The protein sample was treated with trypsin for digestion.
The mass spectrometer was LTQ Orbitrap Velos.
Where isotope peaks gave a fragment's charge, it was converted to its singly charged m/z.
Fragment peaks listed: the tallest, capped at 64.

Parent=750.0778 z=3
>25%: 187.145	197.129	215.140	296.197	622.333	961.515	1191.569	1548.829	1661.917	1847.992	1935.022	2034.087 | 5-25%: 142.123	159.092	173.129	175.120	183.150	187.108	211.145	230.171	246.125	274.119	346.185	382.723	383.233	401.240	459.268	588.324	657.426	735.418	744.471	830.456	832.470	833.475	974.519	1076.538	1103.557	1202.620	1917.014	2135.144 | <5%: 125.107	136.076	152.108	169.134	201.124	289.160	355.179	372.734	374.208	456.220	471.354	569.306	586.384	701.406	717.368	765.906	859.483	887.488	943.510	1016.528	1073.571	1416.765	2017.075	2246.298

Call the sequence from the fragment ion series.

Converting the precursor at m/z 750.0778 (3+) to neutral mass gives 2247.212 Da.

For the y series, read from the C-terminus and start from water plus a proton (19.018):
y1 175.120: +156.102 = R
y2 289.160: +114.040 = N
y3 346.185: +57.025 = G
y4 459.268: +113.083 = L/I
y5 622.333: +163.065 = Y
y6 735.418: +113.085 = L/I
y7 832.470: +97.052 = P
y8 961.515: +129.045 = E
y9 1076.538: +115.023 = D
y10 1191.569: +115.031 = D
y11 1548.829: +357.260 = K(+229.16)
y12 1661.917: +113.088 = L/I
y13 1847.992: +186.075 = W
y14 1935.022: +87.030 = S
y15 2034.087: +99.065 = V
y16 2135.144: +101.057 = T
Intact peptide (MH+) less the final y ion: 113.07 = L/I

Reading the b ions from the N-terminus, with a proton (1.007) as the start:
b2 215.140: +214.133 = a gap consistent with L/I + T
b4 401.240: +186.100 = a gap consistent with S + V
b ion 1416.765: +1015.525 = a gap, not read here

For the matched peptide, LTVSWLK[TMT6plex]DDEPLYIGNR, the calculated mass is 2247.210 Da. Telling L from I takes more than these masses.

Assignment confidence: 99%
Assigned peaks: y14 = 1935.022 | y12 = 1661.917 | y15 = 2034.087 | y13 = 1847.992 | y11 = 1548.829 | b2 = 215.140 | a2 = 187.145 | y8 = 961.515 | y10 = 1191.569 | b2-H2O = 197.129 | y5 = 622.333 | b3-H2O = 296.197 | immonium W = 159.092 | y9 = 1076.538 | y16 = 2135.144 | y4 = 459.268 | int TV-CO = 173.129 | y3 = 346.185 | tag ion = 230.171 | int PL-CO = 183.150 | y6 = 735.418 | y7 = 832.470 | int SW = 274.119 | y1 = 175.120 | b4 = 401.240 | b4-H2O = 383.233 | y14-H2O = 1917.014 | int PL = 211.145 | int VS = 187.108 | int K[TMT6plex]DD = 588.324 | int SW-CO = 246.125 | int WLK[TMT6plex] = 657.426 | int K[TMT6plex]DDE = 717.368 | b10 = 1416.765 | int LK[TMT6plex]DD = 701.406 | b5-H2O = 569.306 | int PLY = 374.208 | y11-H2O²⁺ = 765.906 | int LK[TMT6plex] = 471.354 | y8-H2O = 943.510 | int TV = 201.124 | y15-NH3 = 2017.075 | y2 = 289.160 | immonium Y = 136.076